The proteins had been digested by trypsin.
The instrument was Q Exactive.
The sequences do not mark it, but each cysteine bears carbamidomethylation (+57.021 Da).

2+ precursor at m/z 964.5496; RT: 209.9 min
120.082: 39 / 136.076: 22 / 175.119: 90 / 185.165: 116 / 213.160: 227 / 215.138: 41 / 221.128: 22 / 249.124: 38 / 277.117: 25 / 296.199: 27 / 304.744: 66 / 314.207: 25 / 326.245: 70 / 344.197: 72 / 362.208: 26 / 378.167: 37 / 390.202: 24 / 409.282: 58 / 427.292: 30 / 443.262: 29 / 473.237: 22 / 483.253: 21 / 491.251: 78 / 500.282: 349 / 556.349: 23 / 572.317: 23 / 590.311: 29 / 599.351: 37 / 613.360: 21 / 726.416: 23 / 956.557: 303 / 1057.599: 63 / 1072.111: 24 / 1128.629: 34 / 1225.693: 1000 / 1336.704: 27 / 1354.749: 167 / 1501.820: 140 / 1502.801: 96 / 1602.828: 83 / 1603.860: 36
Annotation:
immonium F: 120.08
y1: 175.12
a2: 185.17
b2: 213.16
internal LT: 215.14
internal TF-CO: 221.13
internal TF: 249.12
internal FE: 277.12
internal VLT-H2O: 296.20
internal VLT: 314.21
b3: 326.25
internal LTF-H2O: 344.20
internal LTF: 362.21
internal TFE: 378.17
b4-H2O: 409.28
b4: 427.29
y4-NH3: 483.25
internal LTFE: 491.25
y4: 500.28
b5-H2O: 556.35
y5: 599.35
y11++: 613.36
y8: 956.56
y9: 1057.60
y10: 1128.63
y11: 1225.69
y12: 1354.75
y13: 1501.82
Plausible peptides:
  LVLTFEPATPFLVPLDR [firm, 99%]
PTMs: none
Formula: C93H146N20O24
Precursor mass error: +1.4 ppm
Explained intensity: 86%
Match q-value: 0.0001
Residues whose order the peaks leave open: L1-V2, P10-L12, P14-D16